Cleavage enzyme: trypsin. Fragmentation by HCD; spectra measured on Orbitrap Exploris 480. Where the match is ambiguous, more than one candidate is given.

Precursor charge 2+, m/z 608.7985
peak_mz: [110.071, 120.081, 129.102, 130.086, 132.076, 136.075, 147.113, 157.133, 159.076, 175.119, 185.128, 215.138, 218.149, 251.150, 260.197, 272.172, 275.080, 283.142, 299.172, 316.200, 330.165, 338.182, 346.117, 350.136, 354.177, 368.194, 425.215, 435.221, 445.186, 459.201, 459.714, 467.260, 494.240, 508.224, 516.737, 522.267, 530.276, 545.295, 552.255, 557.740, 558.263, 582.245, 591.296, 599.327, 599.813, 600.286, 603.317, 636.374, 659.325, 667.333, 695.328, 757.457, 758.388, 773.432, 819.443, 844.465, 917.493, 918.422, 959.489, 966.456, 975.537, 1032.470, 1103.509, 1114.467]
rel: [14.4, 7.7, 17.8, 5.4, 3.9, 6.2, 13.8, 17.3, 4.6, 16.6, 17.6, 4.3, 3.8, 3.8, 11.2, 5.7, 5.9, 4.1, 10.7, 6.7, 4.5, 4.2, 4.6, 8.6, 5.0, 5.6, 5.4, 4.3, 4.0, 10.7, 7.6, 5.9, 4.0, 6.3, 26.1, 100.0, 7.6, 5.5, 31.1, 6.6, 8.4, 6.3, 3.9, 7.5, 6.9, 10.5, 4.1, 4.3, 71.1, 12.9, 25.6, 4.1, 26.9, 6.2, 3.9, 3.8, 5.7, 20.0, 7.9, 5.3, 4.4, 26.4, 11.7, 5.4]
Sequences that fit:
1) IANC(+57.02)VHPSYR [0.99]
PTMs: carbamidomethylation on C4; Formula: C52H81N17O15S; Calculated mass: 1215.5819 Da; Matched intensity: 70%; Bonds covered: 9 of 9; Precursor neutral mass: 1215.582 Da; Specificity: one end was not made by the enzyme; Order not fixed by the main ion series: none
Peak labels: 110.071 (Imm-H) | 136.075 (Imm-Y) | 157.133 (a2) | 175.119 (y1) | 185.128 (b2) | 275.080 (int. NC(+57.02)) | 299.172 (b3) | 330.165 (y5++) | 338.182 (y2) | 346.117 (int. ANC(+57.02)) | 425.215 (y3) | 445.186 (int. ANC(+57.02)V) | 459.201 (b4) | 459.714 (y7++) | 508.224 (y8-NH3++) | 516.737 (y8++) | 522.267 (y4) | 530.276 (a5) | 552.255 (y9++) | 558.263 (b5) | 600.286 (precursor-NH3++) | 659.325 (y5) | 667.333 (a6) | 695.328 (b6) | 758.388 (y6) | 918.422 (y7) | 1032.470 (y8) | 1103.509 (y9)